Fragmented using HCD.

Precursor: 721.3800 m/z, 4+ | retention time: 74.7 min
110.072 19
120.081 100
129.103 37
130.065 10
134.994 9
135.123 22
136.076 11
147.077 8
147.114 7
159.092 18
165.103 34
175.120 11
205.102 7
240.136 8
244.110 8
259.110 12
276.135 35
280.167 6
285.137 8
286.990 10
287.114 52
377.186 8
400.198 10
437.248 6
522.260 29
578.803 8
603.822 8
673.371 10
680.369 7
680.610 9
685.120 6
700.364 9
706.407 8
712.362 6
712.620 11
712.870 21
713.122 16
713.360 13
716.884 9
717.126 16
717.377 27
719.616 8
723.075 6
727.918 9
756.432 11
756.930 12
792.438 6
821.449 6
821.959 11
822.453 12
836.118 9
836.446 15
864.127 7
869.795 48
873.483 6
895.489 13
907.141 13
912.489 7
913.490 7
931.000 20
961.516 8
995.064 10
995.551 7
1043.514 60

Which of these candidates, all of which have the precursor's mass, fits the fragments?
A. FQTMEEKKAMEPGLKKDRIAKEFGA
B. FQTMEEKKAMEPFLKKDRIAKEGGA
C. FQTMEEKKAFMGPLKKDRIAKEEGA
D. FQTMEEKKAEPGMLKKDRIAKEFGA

Candidate C, FQTMEEKKAFMGPLKKDRIAKEEGA.

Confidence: secure
Explained peaks: immonium F = 120.08; y2 = 147.08; b2-NH3 = 259.11; b2 = 276.14; b3 = 377.19; y8++ = 437.25; y7-NH3 = 700.36; y19+++ = 706.41; p-H2O++++ = 716.88; p-NH3++++ = 717.13; y7 = 717.38; y13++ = 727.92; y14++ = 756.43; y14++ 13C = 756.93; y21+++ = 792.44; y15++ = 821.96; y15++ 13C = 822.45; y22+++ = 836.12; y22+++ 13C = 836.45; b22+++ = 869.80; y8 = 873.48; y16++ = 895.49; y24+++ = 912.49; y17++ = 931.00; y18++ = 995.06